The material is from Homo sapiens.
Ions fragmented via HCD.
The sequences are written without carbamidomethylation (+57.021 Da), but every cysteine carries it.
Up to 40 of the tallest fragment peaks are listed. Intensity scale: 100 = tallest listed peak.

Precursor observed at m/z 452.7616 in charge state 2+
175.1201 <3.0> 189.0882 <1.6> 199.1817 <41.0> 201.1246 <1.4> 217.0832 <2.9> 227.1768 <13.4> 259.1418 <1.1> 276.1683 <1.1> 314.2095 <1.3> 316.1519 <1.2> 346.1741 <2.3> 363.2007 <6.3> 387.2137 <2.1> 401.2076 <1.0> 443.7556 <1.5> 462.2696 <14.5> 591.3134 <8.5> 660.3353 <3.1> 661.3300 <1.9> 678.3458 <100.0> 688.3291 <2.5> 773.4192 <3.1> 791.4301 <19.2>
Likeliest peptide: ILSEVSTR
Confidence: 0.98
Modified residues: none
Chemical formula: C38H69N11O14
Calculated monoisotopic mass: 903.5025 Da
Mass error: +6.7 ppm
Intensity explained: 98%
Measured neutral mass: 903.509 Da
Matched peaks: {"678.3458": "y6", "199.1817": "a2", "791.4301": "y7", "462.2696": "y4", "227.1768": "b2", "591.3134": "y5", "363.2007": "y3", "660.3353": "y6-H2O", "773.4192": "y7-H2O", "175.1201": "y1", "217.0832": "internal SE", "346.1741": "y3-NH3", "387.2137": "y7-H2O²⁺", "189.0882": "internal ST", "443.7556": "precursor-H2O²⁺", "201.1246": "internal LS", "314.2095": "b3", "316.1519": "internal SEV", "259.1418": "y2-NH3", "276.1683": "y2"}